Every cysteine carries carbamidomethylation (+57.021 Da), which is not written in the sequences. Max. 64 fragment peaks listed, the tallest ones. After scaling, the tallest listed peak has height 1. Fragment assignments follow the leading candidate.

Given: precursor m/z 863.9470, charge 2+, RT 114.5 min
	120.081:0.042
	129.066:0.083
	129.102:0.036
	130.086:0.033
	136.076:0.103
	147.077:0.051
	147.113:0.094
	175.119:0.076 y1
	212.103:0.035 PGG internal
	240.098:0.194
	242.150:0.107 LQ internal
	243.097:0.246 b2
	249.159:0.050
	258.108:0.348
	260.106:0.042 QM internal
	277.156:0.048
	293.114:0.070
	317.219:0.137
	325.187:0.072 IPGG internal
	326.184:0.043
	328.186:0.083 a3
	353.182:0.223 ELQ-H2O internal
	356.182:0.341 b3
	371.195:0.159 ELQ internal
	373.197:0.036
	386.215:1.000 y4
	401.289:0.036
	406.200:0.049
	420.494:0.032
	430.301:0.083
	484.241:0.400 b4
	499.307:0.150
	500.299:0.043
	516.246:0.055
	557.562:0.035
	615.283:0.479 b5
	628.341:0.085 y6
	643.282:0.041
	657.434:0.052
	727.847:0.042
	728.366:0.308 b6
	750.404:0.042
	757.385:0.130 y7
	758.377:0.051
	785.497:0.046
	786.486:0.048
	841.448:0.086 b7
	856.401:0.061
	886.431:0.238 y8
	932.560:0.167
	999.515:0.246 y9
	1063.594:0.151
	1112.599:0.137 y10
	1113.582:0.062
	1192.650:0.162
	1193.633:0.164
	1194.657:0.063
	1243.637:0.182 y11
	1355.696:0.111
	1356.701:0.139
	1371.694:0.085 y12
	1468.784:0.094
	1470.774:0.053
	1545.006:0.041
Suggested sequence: [Acetyl]-AELQMLLEEEIPGGR, probability 0.99
Modifications: acetylation on the N-terminus; Elemental formula: C74H123N19O26S; Share of listed intensity explained: 58%; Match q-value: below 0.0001; Protein: Abl interactor 2 (Abi2, P62484); Residues: 2-16; Taxon: Mus musculus; Residues the ladder does not order: A1-E2, E10-I11, P12-G14

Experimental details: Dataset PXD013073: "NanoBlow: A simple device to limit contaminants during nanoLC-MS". The material is from Mus musculus. Conditions of this sample: material: brain tryptic digest; dose: 100 ng peptide injected. Enzyme used for proteolysis: trypsin. The peptide ions were fragmented by HCD; the mass spectrometer was Q Exactive.